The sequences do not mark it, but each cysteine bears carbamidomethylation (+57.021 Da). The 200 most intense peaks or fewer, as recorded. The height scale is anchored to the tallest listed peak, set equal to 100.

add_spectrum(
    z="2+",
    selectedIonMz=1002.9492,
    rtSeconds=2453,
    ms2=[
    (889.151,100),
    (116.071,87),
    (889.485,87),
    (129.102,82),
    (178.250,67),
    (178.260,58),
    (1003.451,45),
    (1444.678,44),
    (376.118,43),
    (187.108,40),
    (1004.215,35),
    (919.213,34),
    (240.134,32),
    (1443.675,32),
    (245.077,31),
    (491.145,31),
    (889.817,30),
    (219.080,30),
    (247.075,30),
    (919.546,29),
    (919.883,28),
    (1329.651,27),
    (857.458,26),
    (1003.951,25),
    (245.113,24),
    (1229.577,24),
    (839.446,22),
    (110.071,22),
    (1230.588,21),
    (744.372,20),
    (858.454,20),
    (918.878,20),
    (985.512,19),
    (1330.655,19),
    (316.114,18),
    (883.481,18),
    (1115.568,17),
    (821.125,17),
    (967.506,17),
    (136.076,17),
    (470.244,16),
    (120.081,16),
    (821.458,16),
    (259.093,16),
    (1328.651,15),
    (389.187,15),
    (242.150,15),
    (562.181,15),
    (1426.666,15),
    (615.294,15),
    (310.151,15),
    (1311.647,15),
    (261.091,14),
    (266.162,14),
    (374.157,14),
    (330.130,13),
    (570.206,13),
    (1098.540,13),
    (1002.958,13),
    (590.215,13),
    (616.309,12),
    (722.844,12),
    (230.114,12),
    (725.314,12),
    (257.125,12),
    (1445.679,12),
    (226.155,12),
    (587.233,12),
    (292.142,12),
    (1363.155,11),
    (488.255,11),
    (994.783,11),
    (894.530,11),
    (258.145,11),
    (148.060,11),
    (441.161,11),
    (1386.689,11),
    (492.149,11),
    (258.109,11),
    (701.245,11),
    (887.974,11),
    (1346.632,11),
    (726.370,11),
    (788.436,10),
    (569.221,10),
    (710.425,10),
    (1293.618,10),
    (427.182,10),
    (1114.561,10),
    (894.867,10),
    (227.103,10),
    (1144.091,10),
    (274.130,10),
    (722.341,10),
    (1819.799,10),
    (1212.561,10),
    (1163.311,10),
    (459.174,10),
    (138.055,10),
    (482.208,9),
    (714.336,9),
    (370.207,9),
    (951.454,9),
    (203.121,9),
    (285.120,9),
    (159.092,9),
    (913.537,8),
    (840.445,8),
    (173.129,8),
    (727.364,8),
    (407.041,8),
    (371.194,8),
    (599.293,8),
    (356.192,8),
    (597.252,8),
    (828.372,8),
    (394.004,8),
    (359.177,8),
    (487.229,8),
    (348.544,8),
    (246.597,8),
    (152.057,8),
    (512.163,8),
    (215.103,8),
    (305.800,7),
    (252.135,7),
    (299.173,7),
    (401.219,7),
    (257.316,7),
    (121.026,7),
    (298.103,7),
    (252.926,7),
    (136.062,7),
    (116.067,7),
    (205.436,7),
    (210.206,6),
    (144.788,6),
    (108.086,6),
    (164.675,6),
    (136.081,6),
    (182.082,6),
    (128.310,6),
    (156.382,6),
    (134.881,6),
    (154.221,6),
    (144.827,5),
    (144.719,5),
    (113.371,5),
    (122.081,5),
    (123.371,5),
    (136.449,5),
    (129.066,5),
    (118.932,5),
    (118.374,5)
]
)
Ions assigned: y1 (116.071), b12 M+1 (1444.678), internal DME (376.118), y2 (187.108), b2-H2O (240.134), b12 (1443.675), internal DMED (491.145), b7 (857.458), b10 (1229.577), b7-H2O (839.446), b10 M+1 (1230.588), b6 (744.372), b7 M+1 (858.454), b8 (985.512), internal EDA (316.114), b8-H2O (967.506), b4-H2O (470.244), b11 (1328.651), b3 (389.187), b12-NH3 (1426.666), b10^2 (615.294), b11-NH3 (1311.647), internal DVD (330.130), b5 (616.309), b12^2 M+1 (722.844), b12 M+2 (1445.679), b4 (488.255), b2 (258.145), internal DMED M+1 (492.149), b6-H2O (726.370), b9 (1114.561), b12^2 (722.341), b10-NH3 (1212.561), internal EDVD (459.174), internal QQL (370.207), b7-H2O M+1 (840.445), internal LQE (371.194), b5-NH3 (599.293), internal VQQ (356.192), internal MVQ (359.177), internal EDA-H2O (298.103)
Peptide candidates:
* EKMVQQLQEDVDMEDAP - 0.99
Modifications: none | Calculated monoisotopic mass: 2003.8816 Da | Explained intensity: 31% | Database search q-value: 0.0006 | Neutral mass: 2003.884 Da

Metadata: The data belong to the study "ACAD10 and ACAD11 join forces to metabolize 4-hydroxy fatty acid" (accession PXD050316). Sample from Homo sapiens. The sample: material: cell lysate affinity pull-down; extract: anti-HA pull-down. The peptides come from proteins digested with Glu-C. MS/MS on Orbitrap Fusion Lumos, fragmentation by HCD.